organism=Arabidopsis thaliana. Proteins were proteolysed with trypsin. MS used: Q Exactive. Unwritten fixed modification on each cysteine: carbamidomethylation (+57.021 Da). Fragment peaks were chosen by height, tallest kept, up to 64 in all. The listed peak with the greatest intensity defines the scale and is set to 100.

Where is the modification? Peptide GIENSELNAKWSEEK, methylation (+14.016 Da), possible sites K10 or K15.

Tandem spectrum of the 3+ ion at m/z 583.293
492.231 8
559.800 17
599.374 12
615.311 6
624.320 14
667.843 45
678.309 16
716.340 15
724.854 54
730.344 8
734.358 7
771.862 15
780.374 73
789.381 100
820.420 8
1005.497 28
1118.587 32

y4 at 492.231 and y5 at 678.309 can be matched with the modification on K10, but not with it on K15. So it is K10: GIENSELNAK[Methyl]WSEEK.

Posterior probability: 90%
Fragment assignments: 492.23 (y4), 559.80 (y9(2+)), 615.31 (y10-H2O(2+)), 624.32 (y10(2+)), 667.84 (y11(2+)), 678.31 (y5), 716.34 (y12-NH3(2+)), 724.85 (y12(2+)), 780.37 (y13-H2O(2+)), 789.38 (y13(2+)), 820.42 (y6), 1005.50 (y8), 1118.59 (y9)